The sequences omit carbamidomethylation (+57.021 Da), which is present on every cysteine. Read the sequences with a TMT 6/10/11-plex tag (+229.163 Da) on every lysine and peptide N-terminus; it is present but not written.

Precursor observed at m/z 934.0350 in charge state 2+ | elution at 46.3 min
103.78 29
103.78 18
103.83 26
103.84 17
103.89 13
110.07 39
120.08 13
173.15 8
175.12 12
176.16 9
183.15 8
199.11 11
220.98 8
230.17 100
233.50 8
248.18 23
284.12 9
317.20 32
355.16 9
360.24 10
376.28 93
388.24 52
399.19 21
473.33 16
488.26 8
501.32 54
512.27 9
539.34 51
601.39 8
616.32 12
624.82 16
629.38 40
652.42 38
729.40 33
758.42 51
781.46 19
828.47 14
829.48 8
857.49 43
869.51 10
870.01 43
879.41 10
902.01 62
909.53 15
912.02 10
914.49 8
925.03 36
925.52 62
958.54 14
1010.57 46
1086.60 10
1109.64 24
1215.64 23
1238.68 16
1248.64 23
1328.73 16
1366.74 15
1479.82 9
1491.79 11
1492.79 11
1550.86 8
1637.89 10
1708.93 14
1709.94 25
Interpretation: SALQEVTQELYK (confidence 0.99)
Monoisotopic mass: 1866.0504 Da
Matched intensity: 61%
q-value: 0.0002
Protein: Ribonuclease 3 (rnc, A0ABX6NE23)
Organism: Oceanidesulfovibrio marinus
Precursor neutral mass: 1866.055 Da
Peak identities: intact tag 230.17, b1 317.20, a2 360.24, y1 376.28, b2 388.24, a3 473.33, b3 501.32, y2 539.34, a4 601.39, b4 629.38, y3 652.42, b5 758.42, y4 781.46, b6 857.49, y5 909.53, parent-18^2+ 925.03, parent-17^2+ 925.52, b7 958.54, y6 1010.57, b8 1086.60, y7 1109.64, b9 1215.64, y8 1238.68, b10 1328.73, y9 1366.74, y10 1479.82, b11 1491.79, b11 13C 1492.79, y11 1550.86

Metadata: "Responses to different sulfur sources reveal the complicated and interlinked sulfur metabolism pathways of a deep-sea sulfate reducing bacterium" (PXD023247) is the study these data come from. Sample organism: Oceanidesulfovibrio marinus. Recorded for this sample: run type: fraction series; strain: CS1; material: cells. The protease here was trypsin. Setup: Q Exactive Plus, HCD.